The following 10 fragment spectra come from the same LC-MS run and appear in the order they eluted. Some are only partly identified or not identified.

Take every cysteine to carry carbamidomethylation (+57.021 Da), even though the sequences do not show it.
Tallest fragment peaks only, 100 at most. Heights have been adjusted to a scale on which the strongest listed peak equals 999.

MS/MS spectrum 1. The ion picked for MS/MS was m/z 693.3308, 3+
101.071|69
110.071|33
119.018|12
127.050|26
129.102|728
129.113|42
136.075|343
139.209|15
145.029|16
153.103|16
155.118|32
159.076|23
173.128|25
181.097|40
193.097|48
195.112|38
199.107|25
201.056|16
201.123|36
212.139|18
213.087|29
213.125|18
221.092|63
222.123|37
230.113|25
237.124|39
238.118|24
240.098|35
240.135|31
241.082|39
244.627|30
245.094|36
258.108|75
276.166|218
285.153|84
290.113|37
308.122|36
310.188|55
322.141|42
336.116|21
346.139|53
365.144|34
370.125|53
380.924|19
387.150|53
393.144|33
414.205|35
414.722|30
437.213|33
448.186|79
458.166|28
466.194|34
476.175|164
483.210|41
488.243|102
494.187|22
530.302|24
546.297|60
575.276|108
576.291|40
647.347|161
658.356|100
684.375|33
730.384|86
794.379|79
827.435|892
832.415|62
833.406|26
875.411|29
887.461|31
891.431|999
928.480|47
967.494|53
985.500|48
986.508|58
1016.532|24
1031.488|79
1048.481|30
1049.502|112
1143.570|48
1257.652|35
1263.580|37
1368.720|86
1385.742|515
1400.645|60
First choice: LSQSVYHGASSEGSLSPDTR (very likely)
Peaks accounted for: Imm-Y at 136.08, y2 at 276.17, y5 at 575.28, y4 at 488.24, Imm-Q at 101.07, y8 at 832.42, y14 at 1400.65, Imm-R at 129.11, y13 at 1263.58, b2 at 201.12, Imm-H at 110.07, y10 at 1048.48, y4(2+) at 244.63, y17(2+) at 875.41, a2 at 173.13

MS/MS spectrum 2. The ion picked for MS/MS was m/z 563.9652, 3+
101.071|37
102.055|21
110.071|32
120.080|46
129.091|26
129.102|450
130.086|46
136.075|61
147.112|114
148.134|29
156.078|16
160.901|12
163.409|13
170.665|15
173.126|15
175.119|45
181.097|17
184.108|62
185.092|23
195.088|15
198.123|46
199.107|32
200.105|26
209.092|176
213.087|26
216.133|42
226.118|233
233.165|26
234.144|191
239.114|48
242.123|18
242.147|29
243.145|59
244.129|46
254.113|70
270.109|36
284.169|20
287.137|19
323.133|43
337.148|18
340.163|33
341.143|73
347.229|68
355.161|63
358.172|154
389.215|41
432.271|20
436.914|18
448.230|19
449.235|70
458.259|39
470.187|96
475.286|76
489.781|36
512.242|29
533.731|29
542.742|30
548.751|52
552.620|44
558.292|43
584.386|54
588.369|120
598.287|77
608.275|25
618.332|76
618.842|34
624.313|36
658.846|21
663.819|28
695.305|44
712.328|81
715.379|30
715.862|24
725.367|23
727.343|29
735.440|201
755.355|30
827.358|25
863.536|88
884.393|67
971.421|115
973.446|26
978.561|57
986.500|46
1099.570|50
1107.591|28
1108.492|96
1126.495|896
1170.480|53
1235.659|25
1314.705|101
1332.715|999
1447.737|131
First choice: NKDPGAEDKFIQISK (near certain)
Peaks accounted for: y12 at 1332.72, y1-18 at 129.10, b2-17 at 226.12, y6 at 735.44, y2 at 234.14, b3 at 358.17, y13 at 1447.74, y5 at 588.37, y1 at 147.11, y12-18 at 1314.71, PGAED internal at 470.19, y7 at 863.54, b7 at 712.33, y4 at 475.29, y11(2+) at 618.33, b3-17 at 341.14, y3 at 347.23, PGAE internal at 355.16, b2 at 243.15, y8 at 978.56, y1-17 at 130.09, KD internal at 244.13, Imm-F at 120.08, b7-17 at 695.31, prec-17(3+) at 558.29, y2-18 at 216.13, FIQ internal at 389.22, y4-17 at 458.26, Imm-Q at 101.07, y8(2+) at 489.78, DPG internal at 270.11, b3-18 at 340.16, y13-18(2+) at 715.38, IQ internal at 242.15, b5 at 512.24, y9 at 1107.59, b12-17(2+) at 663.82, DP internal at 213.09, y11 at 1235.66, b8 at 827.36, y13-17(2+) at 715.86, DP-28 internal at 185.09, Imm-E at 102.06, y7(2+) at 432.27

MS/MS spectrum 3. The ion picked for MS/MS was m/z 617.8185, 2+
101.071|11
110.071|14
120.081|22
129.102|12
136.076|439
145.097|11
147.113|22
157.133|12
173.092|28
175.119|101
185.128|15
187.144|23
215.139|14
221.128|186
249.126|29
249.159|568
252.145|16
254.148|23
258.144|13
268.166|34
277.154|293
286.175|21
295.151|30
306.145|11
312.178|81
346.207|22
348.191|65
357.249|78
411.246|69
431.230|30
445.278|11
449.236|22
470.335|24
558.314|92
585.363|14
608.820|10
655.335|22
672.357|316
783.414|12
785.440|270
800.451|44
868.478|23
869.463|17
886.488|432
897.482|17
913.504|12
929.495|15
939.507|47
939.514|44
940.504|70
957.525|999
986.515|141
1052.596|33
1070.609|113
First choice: TFGESQDLPLK (very likely)
Peaks accounted for: a2 at 221.13, y9 at 986.52, y3 at 357.25, y7 at 800.45, b2 at 249.13, y4 at 470.34, y1 at 147.11, Imm-F at 120.08, y8 at 929.50, y5 at 585.36, y1-18 at 129.10, Imm-Q at 101.07, b3 at 306.15, prec-18(2+) at 608.82
Looks chimeric with: YLATLNFVHR (2+), giving y1 at 175.12, b2 at 277.15, y2 at 312.18, b3 at 348.19, y3 at 411.25, b4 at 449.24, y4 at 558.31, y5 at 672.36, y6 at 785.44, y7 at 886.49, y8 at 957.53, y9 at 1070.61

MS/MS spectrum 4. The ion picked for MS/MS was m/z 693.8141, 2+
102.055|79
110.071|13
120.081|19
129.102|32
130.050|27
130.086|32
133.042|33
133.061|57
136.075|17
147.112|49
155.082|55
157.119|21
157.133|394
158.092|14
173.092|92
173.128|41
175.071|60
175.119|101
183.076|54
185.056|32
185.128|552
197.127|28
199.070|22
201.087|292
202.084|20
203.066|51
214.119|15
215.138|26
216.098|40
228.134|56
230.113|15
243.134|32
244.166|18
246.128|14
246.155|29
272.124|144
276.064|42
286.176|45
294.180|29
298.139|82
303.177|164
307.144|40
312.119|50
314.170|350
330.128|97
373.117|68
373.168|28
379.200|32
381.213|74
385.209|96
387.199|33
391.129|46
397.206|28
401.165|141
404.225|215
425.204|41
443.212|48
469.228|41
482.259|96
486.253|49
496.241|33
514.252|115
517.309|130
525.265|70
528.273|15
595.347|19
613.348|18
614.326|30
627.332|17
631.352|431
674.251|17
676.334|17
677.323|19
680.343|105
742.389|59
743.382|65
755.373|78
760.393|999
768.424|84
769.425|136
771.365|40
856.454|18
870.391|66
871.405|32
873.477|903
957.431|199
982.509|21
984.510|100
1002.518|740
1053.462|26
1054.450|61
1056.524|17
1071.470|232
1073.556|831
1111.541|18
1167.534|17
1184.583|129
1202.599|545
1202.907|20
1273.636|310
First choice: DSLNSDCLTSFK (very likely)
Peaks accounted for: y9 at 1071.47, y8 at 957.43, y4 at 482.26, b3-18 at 298.14, y6 at 755.37, y3 at 381.21, y9-17 at 1054.45, a2 at 175.07, b2 at 203.07, y1 at 147.11, Imm-C(cam) at 133.04, y1-18 at 129.10, y1-17 at 130.09, b2-18 at 185.06, y2 at 294.18, y9-18 at 1053.46, y5 at 595.35, Imm-F at 120.08, y10-17 at 1167.53

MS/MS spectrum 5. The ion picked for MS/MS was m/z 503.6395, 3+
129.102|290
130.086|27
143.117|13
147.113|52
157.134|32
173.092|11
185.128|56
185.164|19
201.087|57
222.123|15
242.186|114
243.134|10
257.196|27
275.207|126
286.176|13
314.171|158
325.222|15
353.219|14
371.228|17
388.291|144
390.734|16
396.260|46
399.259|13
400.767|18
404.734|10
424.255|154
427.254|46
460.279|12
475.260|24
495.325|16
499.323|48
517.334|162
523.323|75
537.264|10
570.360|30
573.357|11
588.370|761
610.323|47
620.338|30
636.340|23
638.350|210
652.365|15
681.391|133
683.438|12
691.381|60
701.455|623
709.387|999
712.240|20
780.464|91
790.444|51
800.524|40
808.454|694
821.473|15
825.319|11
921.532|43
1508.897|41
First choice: EVPKEKPEALIKK (very likely)
Peaks accounted for: PKEKPE internal at 709.39, b7 at 808.45, y6 at 701.46, y1-18 at 129.10, EAL internal at 314.17, y3 at 388.29, y2 at 275.21, a7 at 780.46, y1 at 147.11, b7-18 at 790.44, EALI internal at 427.25, prec at 1508.90, y1-17 at 130.09, y2-18 at 257.20, VPK internal at 325.22, y6-18 at 683.44, b7(2+) at 404.73

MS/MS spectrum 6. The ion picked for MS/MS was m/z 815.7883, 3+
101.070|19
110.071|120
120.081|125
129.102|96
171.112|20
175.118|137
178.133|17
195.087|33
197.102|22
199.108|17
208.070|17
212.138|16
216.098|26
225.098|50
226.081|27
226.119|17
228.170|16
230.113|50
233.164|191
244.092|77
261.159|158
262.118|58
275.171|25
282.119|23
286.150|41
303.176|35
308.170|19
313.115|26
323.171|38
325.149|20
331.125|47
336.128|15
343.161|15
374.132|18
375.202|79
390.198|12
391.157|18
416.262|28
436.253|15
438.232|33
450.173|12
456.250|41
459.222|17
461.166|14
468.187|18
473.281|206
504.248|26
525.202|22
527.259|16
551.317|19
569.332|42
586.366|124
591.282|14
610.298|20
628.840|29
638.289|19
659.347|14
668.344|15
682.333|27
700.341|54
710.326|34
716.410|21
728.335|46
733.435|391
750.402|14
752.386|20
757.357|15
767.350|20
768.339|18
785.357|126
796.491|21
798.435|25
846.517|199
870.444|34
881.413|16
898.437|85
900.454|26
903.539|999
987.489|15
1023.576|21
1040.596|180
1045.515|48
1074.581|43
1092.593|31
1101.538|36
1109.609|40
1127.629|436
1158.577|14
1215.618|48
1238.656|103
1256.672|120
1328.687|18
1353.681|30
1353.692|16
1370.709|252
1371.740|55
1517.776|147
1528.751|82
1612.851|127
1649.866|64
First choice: VKPTGSILPPQLLNSPYLHDQK (toss-up); else VKPTGSLLPPQLLNSPYLHDQK (toss-up)
Peaks accounted for for the first candidate: Imm-H at 110.07, y1-18 at 129.10, y14 at 1649.87, y20(2+) at 1109.61, y9 at 1101.54, y7 at 900.45, y2 at 275.17, b8 at 796.49, Imm-Q at 101.07, b11-17(2+) at 551.32, y4 at 527.26, b2 at 228.17, y8 at 987.49, y3 at 390.20

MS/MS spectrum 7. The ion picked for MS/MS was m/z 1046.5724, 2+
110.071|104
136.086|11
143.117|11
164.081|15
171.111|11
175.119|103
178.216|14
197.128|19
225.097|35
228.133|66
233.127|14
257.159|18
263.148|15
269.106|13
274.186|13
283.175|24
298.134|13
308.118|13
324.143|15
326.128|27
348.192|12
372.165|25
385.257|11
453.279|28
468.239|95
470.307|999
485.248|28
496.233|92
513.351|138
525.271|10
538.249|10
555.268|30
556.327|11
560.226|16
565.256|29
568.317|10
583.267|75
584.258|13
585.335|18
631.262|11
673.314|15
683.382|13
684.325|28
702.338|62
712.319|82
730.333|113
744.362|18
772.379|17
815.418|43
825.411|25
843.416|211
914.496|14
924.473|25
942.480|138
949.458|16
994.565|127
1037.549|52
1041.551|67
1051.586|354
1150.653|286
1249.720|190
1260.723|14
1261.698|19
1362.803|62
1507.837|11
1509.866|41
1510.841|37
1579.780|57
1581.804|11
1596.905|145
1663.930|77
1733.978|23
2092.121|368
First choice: AVGMHSFLVVGPQALDPVVR (near certain)
Peaks accounted for: y4 at 470.31, prec at 2092.12, y10 at 1051.59, y11 at 1150.65, b8 at 843.42, y12 at 1249.72, y15 at 1596.91, b9 at 942.48, y9 at 994.57, b7 at 730.33, Imm-H at 110.07, y1 at 175.12, a5 at 468.24, b5 at 496.23, b7-18 at 712.32, b6 at 583.27, b10 at 1041.55, b3 at 228.13, a7 at 702.34, y13 at 1362.80, a8 at 815.42, y14 at 1509.87, HS internal at 225.10, a6 at 555.27, b6-18 at 565.26, y4-17 at 453.28, HSFL internal at 485.25, GMH internal at 326.13, b8-18 at 825.41, b9-18 at 924.47, HSF internal at 372.17, y16 at 1733.98, PV internal at 197.13, y2-17 at 257.16, y5 at 585.34, MH internal at 269.11, y2 at 274.19, SFL internal at 348.19, b2 at 171.11, a2 at 143.12

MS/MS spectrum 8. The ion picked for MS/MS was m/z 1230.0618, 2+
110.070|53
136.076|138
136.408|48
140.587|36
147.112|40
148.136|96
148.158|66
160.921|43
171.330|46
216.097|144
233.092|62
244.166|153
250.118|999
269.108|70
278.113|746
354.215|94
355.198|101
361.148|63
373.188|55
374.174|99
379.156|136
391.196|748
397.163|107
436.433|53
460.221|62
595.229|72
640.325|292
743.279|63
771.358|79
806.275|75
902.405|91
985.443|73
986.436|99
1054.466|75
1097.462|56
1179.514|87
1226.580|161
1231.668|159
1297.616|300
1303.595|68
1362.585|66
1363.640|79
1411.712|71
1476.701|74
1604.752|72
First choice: NYISQYSEIAIQM[Oxidation]MMHMQPK (very likely)
Peaks accounted for: a2 at 250.12, b3 at 391.20, b2 at 278.11, y11-64 at 1297.62, y5 at 640.33, y10-64 at 1226.58, y2 at 244.17, SQ internal at 216.10, Imm-Y at 136.08, HMQ internal at 397.16, y3-17 at 355.20, b3-17 at 374.17, y3-18 at 354.22, y7 at 902.41, y6 at 771.36, b8 at 985.44, MH internal at 269.11, b4-18 at 460.22, b3-18 at 373.19, Imm-H at 110.07, y1 at 147.11

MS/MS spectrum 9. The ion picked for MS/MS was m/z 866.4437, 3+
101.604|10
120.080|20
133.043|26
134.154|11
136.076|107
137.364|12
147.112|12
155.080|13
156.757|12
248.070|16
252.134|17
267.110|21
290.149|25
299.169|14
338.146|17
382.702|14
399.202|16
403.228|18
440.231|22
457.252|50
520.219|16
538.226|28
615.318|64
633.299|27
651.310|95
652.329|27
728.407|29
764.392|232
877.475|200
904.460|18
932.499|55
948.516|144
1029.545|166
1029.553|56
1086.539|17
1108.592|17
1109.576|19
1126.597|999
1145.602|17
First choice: EHAEALLLASCYLPPGFLSAPGQR (near certain)
Peaks accounted for: y11 at 1126.60, b7 at 764.39, b8 at 877.48, y10 at 1029.55, b9 at 948.52, Imm-Y at 136.08, b6 at 651.31, y6 at 615.32, y9 at 932.50, y4 at 457.25, y7 at 728.41, b5 at 538.23, b6-18 at 633.30, Imm-C(cam) at 133.04, y4-17 at 440.23, b2 at 267.11, Imm-F at 120.08, y11-17 at 1109.58, PPG internal at 252.13, y11-18 at 1108.59, b3 at 338.15, b5-18 at 520.22, PPGF internal at 399.20, SC internal at 248.07, b7(2+) at 382.70, PG internal at 155.08

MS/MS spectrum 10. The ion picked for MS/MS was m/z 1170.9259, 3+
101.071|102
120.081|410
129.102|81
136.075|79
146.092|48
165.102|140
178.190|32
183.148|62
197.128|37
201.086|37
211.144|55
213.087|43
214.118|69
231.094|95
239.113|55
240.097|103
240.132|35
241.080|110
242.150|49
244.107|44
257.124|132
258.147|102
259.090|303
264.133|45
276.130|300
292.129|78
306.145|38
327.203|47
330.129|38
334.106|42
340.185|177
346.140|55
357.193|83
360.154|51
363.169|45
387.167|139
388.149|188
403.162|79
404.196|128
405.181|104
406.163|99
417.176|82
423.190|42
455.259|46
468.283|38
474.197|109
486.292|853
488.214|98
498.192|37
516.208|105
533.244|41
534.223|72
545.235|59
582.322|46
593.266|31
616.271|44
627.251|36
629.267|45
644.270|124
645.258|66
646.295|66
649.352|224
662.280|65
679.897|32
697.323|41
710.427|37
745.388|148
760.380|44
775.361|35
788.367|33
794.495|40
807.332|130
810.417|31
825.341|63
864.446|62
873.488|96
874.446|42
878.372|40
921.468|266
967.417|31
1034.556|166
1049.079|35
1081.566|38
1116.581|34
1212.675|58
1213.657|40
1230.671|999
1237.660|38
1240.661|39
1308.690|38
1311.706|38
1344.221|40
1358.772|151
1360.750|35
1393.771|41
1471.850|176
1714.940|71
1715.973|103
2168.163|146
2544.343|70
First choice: EEFQQYAAALQAGM[Oxidation]EIGWLKPVIGSQYPLEK (near certain)
Peaks accounted for: y11 at 1230.67, y4 at 486.29, Imm-F at 120.08, b2 at 259.09, y8 at 921.47, y5 at 649.35, b3-18 at 388.15, PLE internal at 340.19, y13 at 1471.85, y9 at 1034.56, y12 at 1358.77, y20-64 at 2168.16, QQ internal at 257.12, b6-18 at 807.33, FQQ internal at 404.20, b5-18 at 644.27, b2-18 at 241.08, b4-18 at 516.21, y2-18 at 258.15, Imm-Q at 101.07, b3 at 406.16, a2 at 231.09, IGW internal at 357.19, y1-18 at 129.10, Imm-Y at 136.08, QY internal at 292.13, b4 at 534.22, y15 at 1714.94, y23 at 2544.34, AAA internal at 214.12, b5-17 at 645.26, b5 at 662.28, b6 at 825.34, PL-28 internal at 183.15, y7 at 864.45, y11-18 at 1212.68, PL internal at 211.14, LQ internal at 242.15, AAAL internal at 327.20, PVIGSQ internal at 582.32, QY-28 internal at 264.13, QYA internal at 363.17, GW internal at 244.11, y6-17 at 760.38, GM[Oxidation]E internal at 334.11, b7-18 at 878.37, y11-17 at 1213.66, YAA internal at 306.15, y4-18 at 468.28, PV internal at 197.13, y20(2+) at 1116.58, y12(2+) at 679.90, b8 at 967.42

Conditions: Sample conditions: material: cells. Protease used: trypsin. Run on Orbitrap Fusion Lumos.